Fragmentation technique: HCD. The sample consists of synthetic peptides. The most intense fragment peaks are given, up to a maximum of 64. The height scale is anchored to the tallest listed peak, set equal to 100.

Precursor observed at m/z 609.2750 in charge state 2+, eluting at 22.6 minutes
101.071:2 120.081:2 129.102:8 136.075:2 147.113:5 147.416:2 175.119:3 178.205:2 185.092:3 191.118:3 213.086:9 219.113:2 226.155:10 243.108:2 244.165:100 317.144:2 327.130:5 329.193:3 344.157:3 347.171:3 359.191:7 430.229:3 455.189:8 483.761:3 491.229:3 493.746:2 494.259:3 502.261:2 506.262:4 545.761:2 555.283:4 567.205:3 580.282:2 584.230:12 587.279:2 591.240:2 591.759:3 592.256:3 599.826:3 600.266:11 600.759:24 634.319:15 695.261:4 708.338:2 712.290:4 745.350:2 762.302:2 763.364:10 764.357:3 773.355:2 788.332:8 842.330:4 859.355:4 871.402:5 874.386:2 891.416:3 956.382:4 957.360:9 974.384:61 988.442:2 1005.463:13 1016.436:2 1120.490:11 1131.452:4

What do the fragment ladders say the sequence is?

A precursor at m/z 609.2750 with charge 2+ means a neutral mass of 1216.535 Da.

Reading the y ions from the C-terminus, with water plus a proton (19.018) as the start:
y1 147.113: +128.095 = K
y2 244.165: +97.052 = P
y3 359.191: +115.026 = D
y4 506.262: +147.071 = F
y 634.319: +128.057 = possibly Q, or A + G
y 763.364: +129.045 = E
y 891.416: +128.052 = Q
y 1005.463: +114.047 = N
y 1120.490: +115.027 = D
From the last y ion to the whole peptide (MH+): 97.05 = P

Take a proton (1.007) as the start and read the b series from the N-terminus:
b2 213.086: +212.079 = possibly D + P
b3 327.130: +114.044 = N
b4 455.189: +128.059 = Q
b5 584.230: +129.041 = E
b 712.290: +128.060 = possibly Q, or A + G
b 859.355: +147.065 = F
b 974.384: +115.029 = D
Last b ion to whole peptide (MH+, less water): 225.15 = possibly K + P

That gives PDNQE(128.060 Da)FDPK; these steps do not settle the rest.

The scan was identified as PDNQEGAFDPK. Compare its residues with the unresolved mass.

128.060 Da is GA, whose residues add up to 128.059.
Whole peptide: calculated 1216.536 Da, measured 1216.535.

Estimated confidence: 99%
Ion assignments:
* 147.113 = y1
* 244.165 = y2
* 359.191 = y3
* 506.262 = y4
* 634.319 = y6
* 763.364 = y7
* 891.416 = y8
* 1005.463 = y9
* 1120.490 = y10
* 213.086 = b2
* 327.130 = b3
* 455.189 = b4
* 584.230 = b5
* 712.290 = b7
* 859.355 = b8
* 974.384 = b9
* 129.102 = y1-18
* 226.155 = y2-18
* 745.350 = y7-18
* 874.386 = y8-17
* 988.442 = y9-17
* 567.205 = b5-17
* 695.261 = b7-17
* 842.330 = b8-17
* 956.382 = b9-18
* 957.360 = b9-17
* 185.092 = a2
* 600.266 = prec-18(2+)
* 600.759 = prec-17(2+)
* 191.118 = int AF-28
* 219.113 = int AF
* 243.108 = int NQ
* 101.071 = imm Q
* 120.081 = imm F